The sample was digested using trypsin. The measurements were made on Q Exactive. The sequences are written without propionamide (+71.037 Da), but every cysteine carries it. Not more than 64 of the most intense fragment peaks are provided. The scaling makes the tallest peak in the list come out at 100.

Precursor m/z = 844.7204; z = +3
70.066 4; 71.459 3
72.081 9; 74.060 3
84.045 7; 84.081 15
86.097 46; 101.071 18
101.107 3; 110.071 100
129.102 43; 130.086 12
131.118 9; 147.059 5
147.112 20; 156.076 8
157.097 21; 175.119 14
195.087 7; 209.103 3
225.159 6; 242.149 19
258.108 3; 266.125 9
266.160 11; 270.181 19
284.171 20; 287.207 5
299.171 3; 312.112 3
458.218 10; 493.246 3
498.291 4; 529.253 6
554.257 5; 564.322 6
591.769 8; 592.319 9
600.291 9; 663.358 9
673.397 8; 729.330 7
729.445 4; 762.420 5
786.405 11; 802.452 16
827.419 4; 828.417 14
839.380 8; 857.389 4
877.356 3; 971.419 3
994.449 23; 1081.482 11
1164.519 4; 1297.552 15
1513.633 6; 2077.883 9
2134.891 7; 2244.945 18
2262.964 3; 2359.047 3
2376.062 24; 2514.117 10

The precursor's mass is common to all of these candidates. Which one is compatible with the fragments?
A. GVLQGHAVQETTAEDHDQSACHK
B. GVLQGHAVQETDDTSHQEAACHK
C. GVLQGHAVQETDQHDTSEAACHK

B fits best. The counts of b and y ions that match are 15 for A, 22 for B and 18 for C.

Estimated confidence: secure
Peak identities:
y1: 147.112
y1^2: 74.060
y2: 284.171
y3: 458.218
y4: 529.253
y5: 600.291
y6: 729.330
y7: 857.389
y8: 994.449
y9: 1081.482
y10^2: 591.769
y11: 1297.552
y13: 1513.633
y18: 2077.883
y19: 2134.891
y20: 2262.964
y21: 2376.062
b2: 157.097
b3: 270.181
b6: 592.319
b7: 663.358
b8: 762.420
y1-NH3: 130.086
y2-H2O: 266.160
y7-H2O: 839.380
y10-H2O: 1164.519
y15-NH3^2: 877.356
y20-H2O: 2244.945
y21-NH3: 2359.047
a2: 129.102
a6: 564.322
int(GH): 195.087
int(HA): 209.103
int(LQ): 242.149
int(QE): 258.108
int(HQ): 266.125
int(LQG): 299.171
int(CH): 312.112
imm(V): 72.081
imm(E-H2O): 84.045
imm(K-NH3): 84.081
imm(L/I): 86.097
imm(Q): 101.071
imm(K): 101.107
imm(H): 110.071